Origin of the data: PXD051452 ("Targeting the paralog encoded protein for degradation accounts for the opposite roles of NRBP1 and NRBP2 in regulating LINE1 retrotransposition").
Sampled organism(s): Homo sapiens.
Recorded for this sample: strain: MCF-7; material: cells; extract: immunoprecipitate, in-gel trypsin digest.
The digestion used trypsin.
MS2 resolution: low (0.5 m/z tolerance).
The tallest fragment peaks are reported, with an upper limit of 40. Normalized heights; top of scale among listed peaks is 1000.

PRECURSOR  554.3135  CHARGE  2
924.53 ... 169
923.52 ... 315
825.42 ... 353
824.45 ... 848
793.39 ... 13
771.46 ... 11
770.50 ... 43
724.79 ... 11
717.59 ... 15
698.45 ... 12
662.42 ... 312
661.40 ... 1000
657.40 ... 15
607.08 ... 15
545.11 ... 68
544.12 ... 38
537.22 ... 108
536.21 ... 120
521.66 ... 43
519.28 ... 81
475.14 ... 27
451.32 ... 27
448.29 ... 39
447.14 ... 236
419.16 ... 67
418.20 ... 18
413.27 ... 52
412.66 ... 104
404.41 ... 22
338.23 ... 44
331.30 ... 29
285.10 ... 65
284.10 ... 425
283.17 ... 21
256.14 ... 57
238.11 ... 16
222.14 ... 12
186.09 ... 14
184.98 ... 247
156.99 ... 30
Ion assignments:
338.23 y2
451.32 y3
661.40 y5
331.30 y5++
824.45 y6
412.66 y6++
923.52 y7
184.98 b2
284.10 b3
447.14 b4
544.12 b5
657.40 b6
770.50 b7
256.14 a3
419.16 a4
448.29 b4 isotope
662.42 y5 isotope
771.46 b7 isotope
825.42 y6 isotope
924.53 y7 isotope
Sequence: (+26)-SAVYPLLYR
Est. probability: 85%
Modified residues: an acetaldehyde adduct on the N-terminus
Theoretical neutral mass: 1106.6124 Da
Precursor mass error: +0.0 ppm
Intensity explained: 85%
Backbone bonds with an ion: 6 of 8
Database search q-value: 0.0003
Protein: Nuclear receptor corepressor 2 (NCOR2, Q9Y618)
Residues: 2236-2244
Species: Homo sapiens
Measured neutral mass: 1106.612 Da
Stretches of unproven order: S1-A2, Y8-R9